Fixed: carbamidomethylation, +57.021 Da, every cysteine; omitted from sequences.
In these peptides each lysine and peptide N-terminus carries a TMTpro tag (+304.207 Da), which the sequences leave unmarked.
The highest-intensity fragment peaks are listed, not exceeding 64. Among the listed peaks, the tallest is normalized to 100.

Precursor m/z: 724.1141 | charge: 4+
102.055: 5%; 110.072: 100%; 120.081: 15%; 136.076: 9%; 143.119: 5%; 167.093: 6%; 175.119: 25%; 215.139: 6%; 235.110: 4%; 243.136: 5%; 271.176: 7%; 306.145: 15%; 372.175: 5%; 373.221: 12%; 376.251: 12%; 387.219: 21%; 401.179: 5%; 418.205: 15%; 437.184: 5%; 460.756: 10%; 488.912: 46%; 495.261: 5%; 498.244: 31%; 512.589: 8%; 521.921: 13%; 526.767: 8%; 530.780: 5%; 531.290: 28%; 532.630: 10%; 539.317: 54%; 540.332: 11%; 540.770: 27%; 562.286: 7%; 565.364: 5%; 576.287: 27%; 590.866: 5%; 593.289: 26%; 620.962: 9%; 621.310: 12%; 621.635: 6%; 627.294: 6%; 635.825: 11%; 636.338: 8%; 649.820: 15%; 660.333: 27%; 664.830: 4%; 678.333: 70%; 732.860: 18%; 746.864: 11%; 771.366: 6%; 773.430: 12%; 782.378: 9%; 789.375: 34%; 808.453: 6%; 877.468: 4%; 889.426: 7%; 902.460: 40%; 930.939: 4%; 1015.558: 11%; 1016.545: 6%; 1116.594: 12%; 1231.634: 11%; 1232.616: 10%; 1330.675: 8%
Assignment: AYPHFCAFGHAVDTLLEELGGER
How sure: 99%
Molecular formula: C124[13C]7H194N32[15N]2O38S
Precursor mass error: +2.9 ppm
Intensity explained: 72%
Bonds covered: 18 of 22
From protein: Nitric oxide synthase 1 (Nos1, Q9Z0J4)
Annotated peaks:
102.055: 5% "immonium E"; 110.072: 100% "immonium H"; 120.081: 15% "immonium F"; 136.076: 9% "immonium Y"; 143.119: 5% "unassigned"; 167.093: 6% "unassigned"; 175.119: 25% "y1"; 215.139: 6% "internal-TL"; 235.110: 4% "unassigned"; 243.136: 5% "internal-LE"; 271.176: 7% "unassigned"; 306.145: 15% "unassigned"; 372.175: 5% "internal-LEE"; 373.221: 12% "unassigned"; 376.251: 12% "b1"; 387.219: 21% "b4^2"; 401.179: 5% "y4-NH3"; 418.205: 15% "y4"; 437.184: 5% "unassigned"; 460.756: 10% "b5^2"; 488.912: 46% "unassigned"; 495.261: 5% "unassigned"; 498.244: 31% "b10^3"; 512.589: 8% "unassigned"; 521.921: 13% "b11^3"; 526.767: 8% "unassigned"; 530.780: 5% "unassigned"; 531.290: 28% "y5"; 532.630: 10% "unassigned"; 539.317: 54% "b2"; 540.332: 11% "unassigned"; 540.770: 27% "b6^2"; 562.286: 7% "unassigned"; 565.364: 5% "unassigned"; 576.287: 27% "b7^2"; 590.866: 5% "unassigned"; 593.289: 26% "b13^3"; 620.962: 9% "unassigned"; 621.310: 12% "unassigned"; 621.635: 6% "unassigned"; 627.294: 6% "unassigned"; 635.825: 11% "unassigned"; 636.338: 8% "unassigned"; 649.820: 15% "b8^2"; 660.333: 27% "y6"; 664.830: 4% "unassigned"; 678.333: 70% "b9^2"; 732.860: 18% "unassigned"; 746.864: 11% "b10^2"; 771.366: 6% "y7-H2O"; 773.430: 12% "b4"; 782.378: 9% "b11^2"; 789.375: 34% "y7"; 808.453: 6% "unassigned"; 877.468: 4% "unassigned"; 889.426: 7% "b13^2"; 902.460: 40% "y8"; 930.939: 4% "b14-H2O^2"; 1015.558: 11% "unassigned"; 1016.545: 6% "unassigned"; 1116.594: 12% "y10"; 1231.634: 11% "y11"; 1232.616: 10% "unassigned"; 1330.675: 8% "y12"

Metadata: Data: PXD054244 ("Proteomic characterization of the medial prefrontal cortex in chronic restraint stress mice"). The sample material stems from Mus musculus. Sample details: material: medial prefrontal cortex. The protein sample was treated with trypsin for digestion. MS instrument: Orbitrap Fusion Lumos.